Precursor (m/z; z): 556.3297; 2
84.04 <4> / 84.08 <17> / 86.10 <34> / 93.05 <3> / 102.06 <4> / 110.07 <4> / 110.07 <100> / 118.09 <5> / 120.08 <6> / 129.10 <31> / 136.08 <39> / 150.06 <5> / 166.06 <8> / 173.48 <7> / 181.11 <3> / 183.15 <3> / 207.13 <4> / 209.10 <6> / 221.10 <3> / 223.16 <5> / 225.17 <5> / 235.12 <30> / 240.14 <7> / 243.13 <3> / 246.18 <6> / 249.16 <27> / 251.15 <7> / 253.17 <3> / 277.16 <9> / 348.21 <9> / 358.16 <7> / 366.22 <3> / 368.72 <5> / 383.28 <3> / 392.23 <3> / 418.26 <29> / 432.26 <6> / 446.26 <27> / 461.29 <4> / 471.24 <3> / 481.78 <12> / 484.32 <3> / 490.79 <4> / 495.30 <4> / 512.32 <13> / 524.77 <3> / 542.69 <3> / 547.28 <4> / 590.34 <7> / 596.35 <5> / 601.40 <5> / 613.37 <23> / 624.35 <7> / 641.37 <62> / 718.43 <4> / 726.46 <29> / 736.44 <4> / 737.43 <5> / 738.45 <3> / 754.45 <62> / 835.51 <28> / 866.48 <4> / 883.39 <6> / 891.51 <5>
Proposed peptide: YLPHLIEKV
Conf.: 99%
Elemental formula: C54H86N12O13; Monoisotopic mass: 1110.6437 Da; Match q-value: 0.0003; Organism: Homo sapiens; Order not fixed by the main ion series: Y1-L2
Interpreted peaks:
  84.04 E-H2O immonium
  84.08 K-NH3 immonium
  86.10 L/I immonium
  102.06 E immonium
  110.07 H immonium
  118.09 y1
  136.08 Y immonium
  246.18 y2
  249.16 a2
  277.16 b2
  348.21 internal LPH
  418.26 y7++
  461.29 internal LPHL
  590.34 internal PHLIE
  601.40 y5
  624.35 b5
  718.43 internal PHLIEK
  737.43 b6
  738.45 y6
  835.51 y7
  866.48 b7
Likely co-fragmented peptide: RLLEEIHAM [z=2] - y1 150.06, y2 221.10, y3 358.16, b3 383.28, y4 471.24, b4 512.32, b5 641.37, b6 754.45, b7 891.51

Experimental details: The sample comes from Homo sapiens. The sample: run type: fraction series; strain: SK-N-MC expressing HLA-A*02:01; material: cells; health: Ewing sarcoma; treatment: interferon gamma; dose: 100 IU/mL; time: 24 h; extract: HLA class I peptides (bb7.2 immunoprecipitation); fraction: 2. A protease was not used on the sample before the peptides were measured. Note that the data were acquired on Orbitrap Fusion with HCD fragmentation.